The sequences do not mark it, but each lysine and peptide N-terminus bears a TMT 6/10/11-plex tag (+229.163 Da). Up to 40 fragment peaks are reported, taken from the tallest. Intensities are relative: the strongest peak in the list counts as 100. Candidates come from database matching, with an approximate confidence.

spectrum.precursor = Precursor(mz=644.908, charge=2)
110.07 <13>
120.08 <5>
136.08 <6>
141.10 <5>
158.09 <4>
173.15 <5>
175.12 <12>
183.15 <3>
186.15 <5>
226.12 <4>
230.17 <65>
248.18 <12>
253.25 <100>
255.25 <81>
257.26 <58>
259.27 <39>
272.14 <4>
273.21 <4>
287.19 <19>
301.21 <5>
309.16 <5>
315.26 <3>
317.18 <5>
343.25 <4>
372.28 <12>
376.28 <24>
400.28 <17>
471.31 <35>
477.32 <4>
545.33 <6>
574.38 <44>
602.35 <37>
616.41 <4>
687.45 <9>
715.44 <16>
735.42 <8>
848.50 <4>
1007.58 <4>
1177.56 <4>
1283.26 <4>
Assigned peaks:
376.28	y1 +K
477.32	y2 +T
574.38	y3 +P
287.19	b1 +G
400.28	b2 +I
471.31	b3 +A
602.35	b4 +M
715.44	b5 +I
372.28	a2
687.45	a5
230.17	whole tag
Call: GIAMIPTK
Estimated probability: 99%
Chemical formula: C53[13C]8H107N11[15N]2O14S; Monoisotopic mass: 1287.7990 Da; Backbone bonds with an ion: 7 of 7; Neutral mass: 1287.801 Da

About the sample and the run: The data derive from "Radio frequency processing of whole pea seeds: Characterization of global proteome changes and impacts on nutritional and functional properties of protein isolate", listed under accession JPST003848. The sample under study is from Lathyrus oleraceus subsp. oleraceus. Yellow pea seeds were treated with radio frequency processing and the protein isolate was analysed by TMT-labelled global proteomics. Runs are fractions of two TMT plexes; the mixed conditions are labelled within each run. Protease: trypsin. What were the spectra measured on? Q Exactive.